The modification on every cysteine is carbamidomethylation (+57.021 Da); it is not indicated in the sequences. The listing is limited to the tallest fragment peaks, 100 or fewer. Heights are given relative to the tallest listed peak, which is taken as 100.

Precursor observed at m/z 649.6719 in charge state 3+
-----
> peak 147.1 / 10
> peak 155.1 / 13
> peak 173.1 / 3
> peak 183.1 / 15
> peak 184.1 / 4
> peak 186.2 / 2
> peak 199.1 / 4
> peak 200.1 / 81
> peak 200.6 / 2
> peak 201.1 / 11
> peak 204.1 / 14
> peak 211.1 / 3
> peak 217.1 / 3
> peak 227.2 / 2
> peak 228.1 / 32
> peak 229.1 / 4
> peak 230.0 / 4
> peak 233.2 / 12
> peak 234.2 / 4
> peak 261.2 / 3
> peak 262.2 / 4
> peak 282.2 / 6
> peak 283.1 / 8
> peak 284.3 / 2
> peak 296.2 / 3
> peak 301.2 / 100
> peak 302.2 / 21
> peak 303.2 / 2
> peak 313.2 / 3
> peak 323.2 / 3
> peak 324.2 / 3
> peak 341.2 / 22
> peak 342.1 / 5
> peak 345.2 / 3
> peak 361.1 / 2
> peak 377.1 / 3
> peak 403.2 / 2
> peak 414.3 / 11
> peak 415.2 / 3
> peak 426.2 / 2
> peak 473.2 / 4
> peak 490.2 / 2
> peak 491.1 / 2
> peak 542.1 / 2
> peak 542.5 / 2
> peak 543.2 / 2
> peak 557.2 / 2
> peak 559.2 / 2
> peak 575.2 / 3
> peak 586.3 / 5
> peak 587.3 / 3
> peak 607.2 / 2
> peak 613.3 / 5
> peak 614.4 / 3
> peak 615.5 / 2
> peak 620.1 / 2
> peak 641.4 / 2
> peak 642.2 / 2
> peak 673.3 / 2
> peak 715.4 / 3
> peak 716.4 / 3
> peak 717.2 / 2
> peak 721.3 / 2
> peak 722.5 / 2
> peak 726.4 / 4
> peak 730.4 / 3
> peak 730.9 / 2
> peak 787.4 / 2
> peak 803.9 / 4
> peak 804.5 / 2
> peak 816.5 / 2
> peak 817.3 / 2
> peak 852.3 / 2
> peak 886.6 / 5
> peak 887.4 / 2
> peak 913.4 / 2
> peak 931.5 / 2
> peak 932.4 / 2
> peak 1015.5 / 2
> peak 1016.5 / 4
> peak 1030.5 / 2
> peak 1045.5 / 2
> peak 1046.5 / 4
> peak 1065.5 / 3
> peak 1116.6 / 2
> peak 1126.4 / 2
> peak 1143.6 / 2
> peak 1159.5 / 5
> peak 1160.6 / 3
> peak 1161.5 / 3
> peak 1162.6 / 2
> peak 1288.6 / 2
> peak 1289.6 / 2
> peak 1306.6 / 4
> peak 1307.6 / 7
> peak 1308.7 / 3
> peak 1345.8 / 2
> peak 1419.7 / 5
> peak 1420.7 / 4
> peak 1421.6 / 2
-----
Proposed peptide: NLLFNDNTECLAKIPGK
Confidence in the match: very high
Molecular formula: C85H139N23O27S | Precursor mass error: +0.4 ppm | Intensity explained: 54% | Bonds covered: 13 of 16 | Protein match: Lactotransferrin (Ltf, P08071) | Protein positions: 656-672 | Neutral mass: 1945.994 Da | Order not shown by the fragments: N1-L2, N5-N7
Assignments: 147.1 y1 | 204.1 y2 | 301.2 y3 | 414.3 y4 | 542.5 y5 | 613.3 y6 | 726.4 y7 | 886.6 y8 | 1015.5 y9 | 1116.6 y10 | 730.4 y13^2 | 803.9 y14^2 | 228.1 b2 | 341.2 b3 | 186.2 y2-18 | 283.1 y3-18 | 211.1 b2-17 | 323.2 b3-18 | 200.1 a2 | 313.2 a3 | 415.2 y4+i | 887.4 y8+i

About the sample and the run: Species sampled: Mus musculus. Peptides were generated by digestion with trypsin. Fragment tolerance: 0.5 m/z.